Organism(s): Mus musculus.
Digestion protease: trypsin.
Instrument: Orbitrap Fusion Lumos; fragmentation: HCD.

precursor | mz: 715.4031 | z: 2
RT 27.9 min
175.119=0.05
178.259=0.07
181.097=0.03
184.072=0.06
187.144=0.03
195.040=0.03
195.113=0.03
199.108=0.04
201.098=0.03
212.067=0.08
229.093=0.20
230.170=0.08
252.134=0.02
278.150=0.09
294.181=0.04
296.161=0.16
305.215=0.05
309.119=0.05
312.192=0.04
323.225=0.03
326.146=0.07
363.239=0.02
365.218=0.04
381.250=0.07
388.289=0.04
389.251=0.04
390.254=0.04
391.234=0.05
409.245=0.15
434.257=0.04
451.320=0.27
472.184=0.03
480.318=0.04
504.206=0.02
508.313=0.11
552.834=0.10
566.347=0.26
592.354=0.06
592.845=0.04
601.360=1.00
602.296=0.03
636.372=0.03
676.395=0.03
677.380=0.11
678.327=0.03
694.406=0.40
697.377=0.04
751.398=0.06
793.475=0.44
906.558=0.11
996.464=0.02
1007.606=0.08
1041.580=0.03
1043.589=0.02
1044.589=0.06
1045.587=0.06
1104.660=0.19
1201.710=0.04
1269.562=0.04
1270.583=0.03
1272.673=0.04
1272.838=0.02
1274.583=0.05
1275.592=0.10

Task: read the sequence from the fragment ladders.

Neutral precursor mass: 1428.792 Da, from m/z 715.4031 at charge 2+.

The y-ion series, read from the C-terminus, with a start of 19.018 (water plus a proton):
y1 451.320: +432.302 = K(+304.21)
y2 566.347: +115.027 = D
y3 694.406: +128.059 = Q
y4 793.475: +99.069 = V
y5 906.558: +113.083 = L/I
y6 1007.606: +101.048 = T
y7 1104.660: +97.054 = P
y8 1201.710: +97.050 = P
Intact peptide (MH+) less the final y ion: 228.09 = a mass that would fit M + P, or N + N

b ladder, starting at 1.007 for a proton, read from the N-terminus:
b2 229.093: +228.086 = a mass that would fit M + P, or N + N
b3 326.146: +97.053 = P

From these steps alone: [gap 228.086]PPTLVQDK(tmtpro). Any L could be I.

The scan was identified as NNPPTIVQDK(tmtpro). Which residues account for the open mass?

- NN: calculated 228.086, observed 228.086
Its calculated mass is 1428.790 Da, and the precursor gives 1428.792.

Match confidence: 99%
Peak annotations:
* 601.36 = y8++
* 793.48 = y4
* 694.41 = y3
* 451.32 = y1
* 566.35 = y2
* 229.09 = b2
* 1104.66 = y7
* 296.16 = PPT internal
* 409.25 = PPTI internal
* 906.56 = y5
* 508.31 = PPTIV internal
* 677.38 = y3-NH3
* 552.83 = y7++
* 278.15 = PPT-H2O internal
* 212.07 = b2-NH3
* 1007.61 = y6
* 326.15 = b3
* 592.35 = y8-H2O++
* 305.22 = whole tag
* 309.12 = b3-NH3
* 199.11 = PT internal
* 312.19 = PTI internal
* 294.18 = PTI-H2O internal
* 592.85 = y8-NH3++
* 1201.71 = y8
* 181.10 = PT-H2O internal
* 201.10 = a2
* 676.40 = y3-H2O
* 195.11 = PP internal
* 636.37 = PPTIVQ internal